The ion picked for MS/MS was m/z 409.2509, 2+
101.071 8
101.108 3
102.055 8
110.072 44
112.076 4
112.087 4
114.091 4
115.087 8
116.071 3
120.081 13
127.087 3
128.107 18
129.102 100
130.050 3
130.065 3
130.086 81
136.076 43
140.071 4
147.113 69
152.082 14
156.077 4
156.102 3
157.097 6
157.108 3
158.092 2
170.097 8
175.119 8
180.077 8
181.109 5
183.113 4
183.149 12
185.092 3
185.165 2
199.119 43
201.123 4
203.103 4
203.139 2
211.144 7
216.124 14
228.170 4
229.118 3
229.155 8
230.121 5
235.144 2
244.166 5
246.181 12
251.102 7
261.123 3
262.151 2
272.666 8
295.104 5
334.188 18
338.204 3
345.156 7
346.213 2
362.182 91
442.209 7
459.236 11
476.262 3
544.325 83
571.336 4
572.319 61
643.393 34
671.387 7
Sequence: [Delta:H(2)C(2)]-HPTPIVK (high, 85%)
Modified residues: an acetaldehyde adduct on the N-terminus
Monoisotopic mass: 816.4858 Da
Bonds covered: 4 of 6
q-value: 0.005
Source protein: Telomere repeats-binding bouquet formation protein 1 (TERB1, F6RBR8)
Protein's organism: Equus caballus
Measured neutral mass: 816.487 Da
Residues the ladder does not order: H1-T3
Ion assignments:
  101.108 immonium K
  110.072 immonium H
  129.102 y1-18
  130.086 y1-17
  147.113 y1
  183.149 internal-PI-28
  211.144 internal-PI
  228.170 y2-18
  229.155 y2-17
  230.121 b4^2
  246.181 y2
  334.188 a3
  362.182 b3
  459.236 b4
  544.325 a5
  572.319 b5
  643.393 a6
  671.387 b6

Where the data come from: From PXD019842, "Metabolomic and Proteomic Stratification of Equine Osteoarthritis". Species: Equus caballus. Experimental condition: material: synovial fluid; extract: ProteoMiner depleted. Protease used: trypsin. Spectrometer: Q Exactive.